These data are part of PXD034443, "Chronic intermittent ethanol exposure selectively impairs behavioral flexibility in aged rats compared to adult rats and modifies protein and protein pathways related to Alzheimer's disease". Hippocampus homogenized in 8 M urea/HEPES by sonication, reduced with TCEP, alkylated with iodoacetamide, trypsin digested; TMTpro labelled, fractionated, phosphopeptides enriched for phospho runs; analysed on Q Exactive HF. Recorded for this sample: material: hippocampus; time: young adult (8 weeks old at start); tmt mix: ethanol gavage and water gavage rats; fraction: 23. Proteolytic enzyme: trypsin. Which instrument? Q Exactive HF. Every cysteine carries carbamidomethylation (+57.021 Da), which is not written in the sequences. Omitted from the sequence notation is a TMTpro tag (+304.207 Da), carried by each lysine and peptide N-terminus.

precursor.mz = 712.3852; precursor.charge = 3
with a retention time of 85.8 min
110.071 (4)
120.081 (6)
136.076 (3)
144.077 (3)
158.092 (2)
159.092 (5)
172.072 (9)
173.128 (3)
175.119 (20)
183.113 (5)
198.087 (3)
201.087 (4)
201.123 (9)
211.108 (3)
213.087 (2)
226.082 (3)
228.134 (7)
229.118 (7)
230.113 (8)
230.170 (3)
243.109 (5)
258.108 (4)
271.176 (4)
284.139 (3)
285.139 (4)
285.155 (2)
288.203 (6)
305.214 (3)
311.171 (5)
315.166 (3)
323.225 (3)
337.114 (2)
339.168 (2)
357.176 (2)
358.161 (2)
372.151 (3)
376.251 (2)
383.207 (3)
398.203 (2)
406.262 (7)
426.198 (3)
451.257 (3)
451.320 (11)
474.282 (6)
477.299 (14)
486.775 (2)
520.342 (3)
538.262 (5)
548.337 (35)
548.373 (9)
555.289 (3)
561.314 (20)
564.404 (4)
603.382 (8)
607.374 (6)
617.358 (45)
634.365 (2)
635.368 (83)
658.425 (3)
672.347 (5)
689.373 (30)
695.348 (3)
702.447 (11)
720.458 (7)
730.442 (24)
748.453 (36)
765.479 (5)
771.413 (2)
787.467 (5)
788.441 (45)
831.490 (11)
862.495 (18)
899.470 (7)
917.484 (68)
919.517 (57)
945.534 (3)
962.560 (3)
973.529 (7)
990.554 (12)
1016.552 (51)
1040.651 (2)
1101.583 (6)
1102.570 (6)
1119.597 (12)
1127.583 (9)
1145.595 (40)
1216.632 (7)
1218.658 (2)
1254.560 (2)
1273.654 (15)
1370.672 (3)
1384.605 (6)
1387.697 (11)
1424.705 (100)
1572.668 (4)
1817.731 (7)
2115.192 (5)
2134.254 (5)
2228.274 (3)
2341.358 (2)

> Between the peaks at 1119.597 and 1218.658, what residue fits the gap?
Delta = 99.061; match: valine (V) (residue mass 99.068).

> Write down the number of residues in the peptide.
Residue count: 17.

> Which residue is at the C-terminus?
R (arginine).

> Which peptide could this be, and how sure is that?
1. TAASINGAEVEVQSWLR, 0.99

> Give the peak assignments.
144.077 [NG-28 internal] | 158.092 [y1-17] | 159.092 [W immonium] | 172.072 [NG internal] | 173.128 [SI-28 internal] | 175.119 [y1] | 183.113 [SI-18 internal] | 201.087 [AE internal] | 201.123 [SI internal] | 211.108 [EV-18 internal] | 228.134 [IN internal] | 229.118 [EV internal] | 230.113 [AAS internal] | 243.109 [NGA internal] | 258.108 [GAE internal] | 271.176 [y2-17] | 285.155 [ING internal] | 288.203 [y2] | 305.214 [intact tag] | 315.166 [SIN internal] | 339.168 [EVQ-18 internal] | 357.176 [EVQ internal] | 358.161 [EVE internal] | 372.151 [NGAE internal] | 406.262 [b1] | 474.282 [y3] | 477.299 [b2] | 520.342 [a3] | 548.337 [b3] | 561.314 [y4] | 607.374 [a4] | 617.358 [b4-18] | 635.368 [b4] | 672.347 [y5-17] | 689.373 [y5] | 720.458 [a5] | 730.442 [b5-18] | 748.453 [b5] | 771.413 [y6-17] | 788.441 [y6] | 862.495 [b6] | 899.470 [y7-18] | 917.484 [y7] | 919.517 [b7] | 962.560 [a8] | 973.529 [b8-17] | 990.554 [b8] | 1016.552 [y8] | 1101.583 [b9-18] | 1102.570 [b9-17] | 1119.597 [b9] | 1127.583 [y9-18] | 1145.595 [y9] | 1216.632 [y10] | 1218.658 [b10] | 1273.654 [y11] | 1370.672 [y12-17] | 1387.697 [y12]

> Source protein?
Stonin-2 (Ston2, D4AB66), residues 689 to 705.

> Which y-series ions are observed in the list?
y1, y2, y3, y4, y5, y6, y7, y8, y9, y10, y11 and y12.

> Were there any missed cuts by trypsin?
No, none.

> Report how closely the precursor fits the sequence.
Referenced to the computed m/z of 712.3854, the error is -0.3 ppm.